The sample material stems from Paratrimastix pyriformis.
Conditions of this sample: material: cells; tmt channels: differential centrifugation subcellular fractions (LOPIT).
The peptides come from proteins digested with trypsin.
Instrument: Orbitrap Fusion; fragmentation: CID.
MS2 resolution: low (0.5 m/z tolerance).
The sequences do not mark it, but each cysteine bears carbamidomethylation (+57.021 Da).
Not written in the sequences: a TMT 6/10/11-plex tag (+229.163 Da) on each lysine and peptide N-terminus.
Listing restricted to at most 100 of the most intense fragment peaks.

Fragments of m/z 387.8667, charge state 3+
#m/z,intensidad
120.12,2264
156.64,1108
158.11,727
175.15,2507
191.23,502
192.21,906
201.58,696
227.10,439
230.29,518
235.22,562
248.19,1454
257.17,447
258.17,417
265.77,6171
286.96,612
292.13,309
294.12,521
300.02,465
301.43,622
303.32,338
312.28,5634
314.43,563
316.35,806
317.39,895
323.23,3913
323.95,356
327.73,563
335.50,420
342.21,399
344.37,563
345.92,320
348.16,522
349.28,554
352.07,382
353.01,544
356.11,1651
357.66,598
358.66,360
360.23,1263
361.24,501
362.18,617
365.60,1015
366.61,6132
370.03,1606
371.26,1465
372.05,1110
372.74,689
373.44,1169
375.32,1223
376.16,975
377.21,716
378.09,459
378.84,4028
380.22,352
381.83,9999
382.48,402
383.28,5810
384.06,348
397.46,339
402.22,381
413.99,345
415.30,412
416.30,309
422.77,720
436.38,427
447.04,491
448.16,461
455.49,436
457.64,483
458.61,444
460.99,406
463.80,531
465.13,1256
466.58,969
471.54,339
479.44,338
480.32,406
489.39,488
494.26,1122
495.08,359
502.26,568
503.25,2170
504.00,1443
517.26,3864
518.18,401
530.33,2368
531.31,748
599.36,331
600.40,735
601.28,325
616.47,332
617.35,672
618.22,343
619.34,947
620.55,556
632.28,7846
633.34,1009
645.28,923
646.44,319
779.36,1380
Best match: SAEDFAHR, 99%
PTMs: only the fixed ones
Explained intensity: 45%
Bond coverage: 5 of 7
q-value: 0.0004
Source protein: Piwi-like protein (PAPYR_8495, A0ABQ8UHL6)
Neutral mass: 1160.578 Da
Order taken from the database: S1-E3
Interpreted peaks: b4 (632.28) | y4++ (265.77) | y3 (383.28) | y2 (312.28) | y6-H2O++ (378.84) | y5++ (323.23) | b3 (517.26) | y1 (175.15) | y4 (530.33) | imm(F) (120.12) | b5 (779.36) | a2 (360.23) | b7++ (494.26) | y2++ (156.64) | b4 iso1 (633.34) | y5 (645.28) | y3++ (192.21) | y4 iso1 (531.31) | b3 iso1 (518.18) | y5 iso1 (646.44)